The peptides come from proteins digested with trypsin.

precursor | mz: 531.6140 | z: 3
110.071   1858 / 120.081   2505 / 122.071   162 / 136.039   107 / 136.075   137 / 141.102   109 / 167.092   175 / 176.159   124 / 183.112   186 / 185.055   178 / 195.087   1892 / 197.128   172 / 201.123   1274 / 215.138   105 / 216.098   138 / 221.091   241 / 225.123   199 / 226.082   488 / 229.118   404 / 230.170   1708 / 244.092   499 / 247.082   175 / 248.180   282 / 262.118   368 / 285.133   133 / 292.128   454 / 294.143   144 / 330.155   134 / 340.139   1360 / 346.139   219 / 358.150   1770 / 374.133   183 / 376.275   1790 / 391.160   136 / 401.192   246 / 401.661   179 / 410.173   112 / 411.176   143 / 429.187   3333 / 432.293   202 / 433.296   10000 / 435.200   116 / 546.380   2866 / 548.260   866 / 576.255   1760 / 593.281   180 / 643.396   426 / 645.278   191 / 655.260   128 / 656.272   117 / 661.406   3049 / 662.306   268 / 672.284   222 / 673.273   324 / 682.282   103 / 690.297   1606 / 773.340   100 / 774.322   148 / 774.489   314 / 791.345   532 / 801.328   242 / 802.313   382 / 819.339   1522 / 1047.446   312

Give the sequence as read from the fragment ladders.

A neutral mass of 1591.820 Da follows from the precursor at m/z 531.6140 with charge 3+.

y series, read from the C-terminus, beginning at water plus a proton (19.018):
y1 376.275: +357.257 = K(+229.16)
y2 433.296: +57.021 = G
y3 546.380: +113.084 = L/I
y4 661.406: +115.026 = D
y5 774.489: +113.083 = L/I
Mass difference, last y ion to MH+: 818.34 = a gap of unknown composition

b series, N-terminal end first, starting from the mass of a proton (1.007):
b2 195.087: +194.080 = a mass that would fit G + H
b3 358.150: +163.063 = Y
b4 429.187: +71.037 = A
b5 576.255: +147.068 = F
b6 690.297: +114.042 = N
b7 819.339: +129.042 = E
b9 1047.446: +228.107 = a mass that would fit D + L/I, or E + V, or M + P
Taking water and the last b ion from MH+ leaves 527.37 = a gap of unknown composition

Sequence with mass gaps: [194.080 Da]YAFNELDLGK(+229.16). L is written for L/I.

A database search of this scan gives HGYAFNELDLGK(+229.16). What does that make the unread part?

194.080 Da is HG, whose residues add up to 194.080.
Its calculated mass is 1591.820 Da, and the precursor gives 1591.820.

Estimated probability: 99%
Ion assignments: 376.28 y(1); 433.30 y(2); 546.38 y(3); 661.41 y(4); 774.49 y(5); 195.09 b(2); 358.15 b(3); 429.19 b(4); 576.26 b(5); 690.30 b(6); 819.34 b(7); 410.17 b(7)++; 1047.45 b(9); 643.40 y(4)-H2O; 340.14 b(3)-H2O; 411.18 b(4)-H2O; 672.28 b(6)-H2O; 673.27 b(6)-NH3; 801.33 b(7)-H2O; 802.31 b(7)-NH3; 401.66 b(7)-NH3++; 167.09 a(2); 330.16 a(3); 401.19 a(4); 548.26 a(5); 662.31 a(6); 791.35 a(7); 201.12 int(LD-CO); 216.10 int(NE-CO); 221.09 int(GY); 226.08 int(NE-H2O); 229.12 int(LD); 244.09 int(NE); 262.12 int(FN); 292.13 int(GYA); 391.16 int(FNE); 110.07 imm. H; 120.08 imm. F; 136.08 imm. Y; 230.17 cleaved tag